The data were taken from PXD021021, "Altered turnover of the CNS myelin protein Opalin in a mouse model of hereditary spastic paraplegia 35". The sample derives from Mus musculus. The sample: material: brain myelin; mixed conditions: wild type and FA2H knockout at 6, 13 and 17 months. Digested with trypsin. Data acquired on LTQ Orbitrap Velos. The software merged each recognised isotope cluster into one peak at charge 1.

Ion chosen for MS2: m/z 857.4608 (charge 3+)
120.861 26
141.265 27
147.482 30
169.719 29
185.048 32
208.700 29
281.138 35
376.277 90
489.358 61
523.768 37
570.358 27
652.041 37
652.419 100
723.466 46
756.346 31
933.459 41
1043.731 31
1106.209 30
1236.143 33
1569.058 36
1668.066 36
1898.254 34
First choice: [TMT6plex]-ADLEM[Oxidation]QIESLTEELAYLK[TMT6plex] - high, 90%
Mods: a TMT 6/10/11-plex tag on the N-terminus, oxidation on M5 and a TMT 6/10/11-plex tag on K18
Chemical formula: C108[13C]8H190N22[15N]2O38S
Precursor error: +0.1 ppm
Bond coverage: 5 of 17
Species: Homo sapiens
Order not shown by the fragments: A1-Q6, I7-L14
Interpreted peaks: [(376.277, "y1"), (489.358, "y2"), (652.419, "y3"), (723.466, "y4"), (933.459, "b6")]